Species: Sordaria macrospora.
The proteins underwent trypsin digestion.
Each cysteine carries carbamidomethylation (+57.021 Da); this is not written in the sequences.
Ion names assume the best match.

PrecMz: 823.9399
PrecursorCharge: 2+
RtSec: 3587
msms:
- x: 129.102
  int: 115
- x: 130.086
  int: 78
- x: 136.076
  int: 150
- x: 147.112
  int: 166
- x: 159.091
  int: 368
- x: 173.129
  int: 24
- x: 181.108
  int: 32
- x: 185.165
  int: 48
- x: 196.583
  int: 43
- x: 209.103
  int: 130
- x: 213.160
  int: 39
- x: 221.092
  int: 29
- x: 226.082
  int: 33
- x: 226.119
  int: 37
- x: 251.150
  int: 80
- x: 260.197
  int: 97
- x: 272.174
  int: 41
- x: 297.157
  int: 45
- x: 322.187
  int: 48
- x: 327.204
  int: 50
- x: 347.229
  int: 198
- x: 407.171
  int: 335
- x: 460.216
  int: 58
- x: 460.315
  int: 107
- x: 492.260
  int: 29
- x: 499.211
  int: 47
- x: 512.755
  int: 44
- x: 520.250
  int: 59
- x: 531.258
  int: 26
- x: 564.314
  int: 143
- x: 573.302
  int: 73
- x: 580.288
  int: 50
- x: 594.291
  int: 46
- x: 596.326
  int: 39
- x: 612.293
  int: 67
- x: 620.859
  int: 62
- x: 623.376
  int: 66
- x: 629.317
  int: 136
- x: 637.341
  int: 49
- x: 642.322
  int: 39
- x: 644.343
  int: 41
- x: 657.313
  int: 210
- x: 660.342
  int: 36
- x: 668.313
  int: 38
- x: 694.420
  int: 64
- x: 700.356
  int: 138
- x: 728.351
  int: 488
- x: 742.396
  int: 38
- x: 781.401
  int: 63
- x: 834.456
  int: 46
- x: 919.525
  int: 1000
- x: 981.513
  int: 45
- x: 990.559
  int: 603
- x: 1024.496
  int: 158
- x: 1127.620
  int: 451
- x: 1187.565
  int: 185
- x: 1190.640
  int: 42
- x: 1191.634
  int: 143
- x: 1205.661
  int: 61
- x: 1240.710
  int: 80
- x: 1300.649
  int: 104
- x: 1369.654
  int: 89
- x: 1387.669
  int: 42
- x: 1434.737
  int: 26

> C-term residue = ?
K = lysine.

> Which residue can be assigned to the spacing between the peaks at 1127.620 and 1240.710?
The residue matching the gap of 113.090 is leucine or isoleucine (L/I), residue mass 113.084.

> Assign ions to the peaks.
y_1 +K at 147.112; y_2 +L at 260.197; y_3 +S at 347.229; y_4 +I at 460.315; y_5 +Y at 623.376; y_6 +A at 694.420; y_8 +PQ at 919.525; y_9 +A at 990.559; y_10 +H at 1127.620; y_10²⁺ at 564.314; y_11 +L at 1240.710; y_11²⁺ at 620.859; y_13²⁺ +GW at 742.396; b_2 +YG at 221.092; b_3 +W at 407.171; b_4 +L at 520.250; b_5 +H at 657.313; b_6 +A at 728.351; b_9 +PQA at 1024.496; b_9²⁺ at 512.755; b_10 +Y at 1187.565; b_10²⁺ at 594.291; b_11 +I at 1300.649; b_12 +S at 1387.669; y_1-H2O at 129.102; y_1-NH3 at 130.086; b_11-NH3²⁺ at 642.322; b_12-H2O at 1369.654; a_4 at 492.260; a_5 at 629.317; a_6 at 700.356; int HA-CO at 181.108; int HA at 209.103; int PQ at 226.119; int LH at 251.150; int APQ at 297.157; int LHA at 322.187; int PQAY at 460.216; int PQAYI at 573.302; imm(Y) at 136.076; imm(W) at 159.091

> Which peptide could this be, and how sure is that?
1. YGWLHAPQAYISLK: 99%